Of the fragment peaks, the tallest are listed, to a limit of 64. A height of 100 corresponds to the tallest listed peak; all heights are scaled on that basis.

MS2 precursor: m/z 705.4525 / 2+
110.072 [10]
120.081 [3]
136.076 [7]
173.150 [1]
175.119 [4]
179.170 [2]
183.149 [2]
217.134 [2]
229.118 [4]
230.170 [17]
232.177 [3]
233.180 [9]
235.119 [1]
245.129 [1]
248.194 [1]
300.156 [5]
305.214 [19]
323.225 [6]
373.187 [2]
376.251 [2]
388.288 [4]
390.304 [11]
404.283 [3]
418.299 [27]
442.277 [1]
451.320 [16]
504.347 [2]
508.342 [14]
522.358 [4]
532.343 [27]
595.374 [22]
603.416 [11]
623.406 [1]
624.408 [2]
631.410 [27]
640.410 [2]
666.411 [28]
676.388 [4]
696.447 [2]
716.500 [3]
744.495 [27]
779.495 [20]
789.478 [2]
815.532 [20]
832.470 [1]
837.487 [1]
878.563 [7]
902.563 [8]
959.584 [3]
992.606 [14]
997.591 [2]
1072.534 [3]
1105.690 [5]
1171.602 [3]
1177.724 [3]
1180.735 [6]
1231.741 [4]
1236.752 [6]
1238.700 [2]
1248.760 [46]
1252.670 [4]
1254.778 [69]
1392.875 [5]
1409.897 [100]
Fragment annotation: y1 (451.320), y2 (508.342), y3 (595.374), y4 (666.411), y5 (779.495), y6 (878.563), y7 (992.606), b1 (418.299), b2 (532.343), b3 (631.410), b4 (744.495), b5 (815.532), b6 (902.563), b7 (959.584), a1 (390.304), a2 (504.347), a3 (603.416), a4 (716.500), prec-H2O++ (696.447), prec (1409.897), whole tag (305.214)
Sequences that fit:
1. [TMTpro]-LNVLASGK[TMTpro]: confident, 99%
Calculated monoisotopic mass: 1408.8899 Da; Explained intensity: 61%; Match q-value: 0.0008; From protein: Biotin--protein ligase (HLCS, A0A9F2KUD1); Residues: 471-478; Species: Python bivittatus; Residues whose order the peaks leave open: none

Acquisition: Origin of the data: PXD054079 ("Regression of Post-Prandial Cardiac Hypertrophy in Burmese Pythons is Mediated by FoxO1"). Source species: Python bivittatus. Experimental condition: material: heart ventricle tissue; mixed: pooled feeding timepoints (TMT multiplex). Proteins were cut into peptides with trypsin. Measurements were performed with Q Exactive HF-X as the instrument. The peak lists were processed by MaxQuant, which moves fragments of known charge to their 1+ m/z.